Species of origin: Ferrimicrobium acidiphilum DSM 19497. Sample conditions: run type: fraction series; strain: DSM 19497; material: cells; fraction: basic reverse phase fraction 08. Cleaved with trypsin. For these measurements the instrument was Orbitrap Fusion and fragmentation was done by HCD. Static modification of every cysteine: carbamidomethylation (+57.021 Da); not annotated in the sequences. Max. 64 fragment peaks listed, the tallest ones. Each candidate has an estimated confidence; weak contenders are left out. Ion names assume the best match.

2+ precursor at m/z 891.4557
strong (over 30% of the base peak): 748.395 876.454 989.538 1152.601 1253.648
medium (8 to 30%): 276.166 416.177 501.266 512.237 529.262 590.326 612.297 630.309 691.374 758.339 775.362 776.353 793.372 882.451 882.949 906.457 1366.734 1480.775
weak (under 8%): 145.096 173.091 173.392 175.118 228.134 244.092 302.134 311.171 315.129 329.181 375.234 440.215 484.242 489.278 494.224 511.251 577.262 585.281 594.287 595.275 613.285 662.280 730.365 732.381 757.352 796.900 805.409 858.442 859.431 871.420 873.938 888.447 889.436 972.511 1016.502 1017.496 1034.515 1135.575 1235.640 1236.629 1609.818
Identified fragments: 175.118 (y1); 276.166 (y2); 375.234 (y3); 489.278 (y4); 590.326 (y5); 691.374 (y6); 748.395 (y7); 876.454 (y8); 989.538 (y9); 1152.601 (y10); 1253.648 (y11); 1366.734 (y12); 1480.775 (y13); 1609.818 (y14); 805.409 (y14²⁺); 173.091 (b2); 302.134 (b3); 416.177 (b4); 529.262 (b5); 630.309 (b6); 793.372 (b7); 906.457 (b8); 1034.515 (b9); 858.442 (y8-H2O); 859.431 (y8-NH3); 972.511 (y9-NH3); 1135.575 (y10-NH3); 1235.640 (y11-H2O); 1236.629 (y11-NH3); 732.381 (y13-NH3²⁺); 796.900 (y14-NH3²⁺); 511.251 (b5-H2O); 512.237 (b5-NH3); 612.297 (b6-H2O); 613.285 (b6-NH3); 775.362 (b7-H2O); 776.353 (b7-NH3); 888.447 (b8-H2O); 889.436 (b8-NH3); 1016.502 (b9-H2O); 1017.496 (b9-NH3); 145.096 (a2); 501.266 (a5); 882.451 (prec-H2O²⁺); 882.949 (prec-NH3²⁺); 228.134 (NL internal); 244.092 (EN internal); 311.171 (NLT-H2O internal); 315.129 (AEN internal); 329.181 (NLT internal)
ID: TAENLTYLQGTTNVTR
Confidence: 99%
Mass error: +0.7 ppm
Bonds covered: 14 of 15
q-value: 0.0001
From protein: NADH-quinone oxidoreductase subunit D (nqo4, A0A0D8FXH2)
Location: 110-125
Observed mass: 1780.897 Da
Order taken from the database: T1-A2